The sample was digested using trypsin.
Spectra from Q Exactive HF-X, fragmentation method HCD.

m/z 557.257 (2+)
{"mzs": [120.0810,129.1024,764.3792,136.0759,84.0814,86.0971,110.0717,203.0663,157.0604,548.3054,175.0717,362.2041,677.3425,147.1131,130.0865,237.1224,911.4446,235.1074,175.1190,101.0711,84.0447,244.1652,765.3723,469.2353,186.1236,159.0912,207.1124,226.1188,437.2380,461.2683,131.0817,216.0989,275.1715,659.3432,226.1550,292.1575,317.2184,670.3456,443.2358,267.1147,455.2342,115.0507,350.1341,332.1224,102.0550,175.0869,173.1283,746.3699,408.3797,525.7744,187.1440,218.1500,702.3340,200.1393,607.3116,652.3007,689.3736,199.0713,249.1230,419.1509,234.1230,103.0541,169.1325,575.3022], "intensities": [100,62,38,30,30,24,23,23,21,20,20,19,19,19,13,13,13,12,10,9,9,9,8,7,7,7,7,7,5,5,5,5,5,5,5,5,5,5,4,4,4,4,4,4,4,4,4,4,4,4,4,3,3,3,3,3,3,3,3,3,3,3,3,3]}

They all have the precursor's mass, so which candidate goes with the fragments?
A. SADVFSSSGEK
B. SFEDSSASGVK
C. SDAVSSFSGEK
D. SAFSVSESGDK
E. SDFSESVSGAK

It is E, SDFSESVSGAK. Matched b and y fragment ions: 1 for A, 4 for B, 3 for C, 1 for D and 11 for E.

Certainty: almost certain, 99%
Ions assigned: Imm-E-H2O at 84.0447; Imm-K-NH3 at 84.0814; Imm-E at 102.0550; Imm-F at 120.0810; y1-H2O at 129.1024; y1-NH3 at 130.0865; y1 at 147.1131; a2 at 175.0717; y2-H2O at 200.1393; b2 at 203.0663; int. FS-CO at 207.1124; int. SGA at 216.0989; y2 at 218.1500; int. FS at 235.1074; y3 at 275.1715; b3-H2O at 332.1224; b3 at 350.1341; y4 at 362.2041; b4-H2O at 419.1509; y5 at 461.2683; y6 at 548.3054; y7-H2O at 659.3432; y7 at 677.3425; y8-H2O at 746.3699; y8 at 764.3792; y9 at 911.4446